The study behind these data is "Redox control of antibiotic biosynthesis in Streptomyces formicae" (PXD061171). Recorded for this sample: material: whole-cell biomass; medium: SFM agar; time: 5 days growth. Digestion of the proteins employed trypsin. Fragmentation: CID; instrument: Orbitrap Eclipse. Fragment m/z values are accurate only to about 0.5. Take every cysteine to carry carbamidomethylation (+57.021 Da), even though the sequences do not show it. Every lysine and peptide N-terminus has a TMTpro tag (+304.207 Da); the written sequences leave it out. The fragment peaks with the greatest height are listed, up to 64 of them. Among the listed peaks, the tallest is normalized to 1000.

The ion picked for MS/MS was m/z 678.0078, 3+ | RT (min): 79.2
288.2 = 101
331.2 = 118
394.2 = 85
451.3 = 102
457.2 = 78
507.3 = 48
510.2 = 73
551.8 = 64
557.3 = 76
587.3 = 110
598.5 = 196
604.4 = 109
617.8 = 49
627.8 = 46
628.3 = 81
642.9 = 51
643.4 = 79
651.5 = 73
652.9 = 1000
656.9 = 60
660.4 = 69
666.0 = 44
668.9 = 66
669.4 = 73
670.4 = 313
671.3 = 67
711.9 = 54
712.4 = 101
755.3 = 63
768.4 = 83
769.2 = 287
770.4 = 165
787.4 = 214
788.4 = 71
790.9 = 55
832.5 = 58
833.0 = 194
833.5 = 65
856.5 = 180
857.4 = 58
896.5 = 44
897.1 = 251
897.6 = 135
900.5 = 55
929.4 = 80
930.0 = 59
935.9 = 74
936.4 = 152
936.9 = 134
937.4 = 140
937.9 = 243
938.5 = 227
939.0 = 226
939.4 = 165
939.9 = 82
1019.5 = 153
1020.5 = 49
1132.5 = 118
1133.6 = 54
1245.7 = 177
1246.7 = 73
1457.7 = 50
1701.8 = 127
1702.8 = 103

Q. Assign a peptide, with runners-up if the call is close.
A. SYDWYLLPDEDRR [0.99]

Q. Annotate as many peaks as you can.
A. 288.2: y(4)(2+) | 331.2: y(2) | 394.2: y(6)(2+) | 507.3: y(8)(2+) | 510.2: b(5)(2+) | 557.3: y(4)-18 | 670.4: b(3) | 671.3: b(3) iso1 | 787.4: y(6) | 788.4: y(6) iso1 | 856.5: b(4) | 857.4: b(4) iso1 | 900.5: y(7) | 929.4: b(12)(2+) | 1019.5: b(5) | 1020.5: b(5) iso1 | 1132.5: b(6) | 1133.6: b(6) iso1 | 1245.7: b(7) | 1246.7: b(7) iso1 | 1457.7: b(9) | 1701.8: b(11) | 1702.8: b(11) iso1